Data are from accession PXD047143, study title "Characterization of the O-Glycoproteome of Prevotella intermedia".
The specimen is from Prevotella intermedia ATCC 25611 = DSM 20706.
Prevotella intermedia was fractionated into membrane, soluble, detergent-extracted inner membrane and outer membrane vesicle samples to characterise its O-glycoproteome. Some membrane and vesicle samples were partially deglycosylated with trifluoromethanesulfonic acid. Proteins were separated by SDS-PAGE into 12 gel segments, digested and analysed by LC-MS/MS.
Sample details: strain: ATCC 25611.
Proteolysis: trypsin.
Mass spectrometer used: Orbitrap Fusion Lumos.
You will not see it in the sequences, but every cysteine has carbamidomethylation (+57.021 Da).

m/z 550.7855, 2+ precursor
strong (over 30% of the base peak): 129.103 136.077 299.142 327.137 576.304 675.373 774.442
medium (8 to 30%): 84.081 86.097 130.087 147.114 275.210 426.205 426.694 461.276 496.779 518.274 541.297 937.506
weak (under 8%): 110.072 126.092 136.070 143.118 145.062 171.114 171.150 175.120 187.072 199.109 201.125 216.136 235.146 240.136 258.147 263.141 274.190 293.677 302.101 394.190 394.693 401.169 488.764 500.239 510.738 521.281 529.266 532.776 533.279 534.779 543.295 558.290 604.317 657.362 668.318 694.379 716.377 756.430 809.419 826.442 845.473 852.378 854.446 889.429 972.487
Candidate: YYVVDGEKK, probability 99%
Formula: C51H77N11O16
Calculated mass: 1099.5550 Da
Precursor error: +1.3 ppm
Share of listed intensity explained: 76%
Backbone bonds with an ion: 7 of 8
Observed mass: 1099.556 Da
Peak labels: 84.081 is imm. K-NH3; 129.103 is y1-H2O; 130.087 is y1-NH3; 136.077 is imm. Y; 147.114 is y1; 187.072 is internal GE; 235.146 is internal YV-CO; 240.136 is internal EK-H2O; 258.147 is internal EK; 263.141 is internal YV; 275.210 is y2; 299.142 is a2; 302.101 is internal DGE; 327.137 is b2; 401.169 is internal VDGE; 426.205 is b3; 461.276 is y4; 558.290 is y5-H2O; 576.304 is y5; 657.362 is y6-H2O; 675.373 is y6; 756.430 is y7-H2O; 774.442 is y7; 937.506 is y8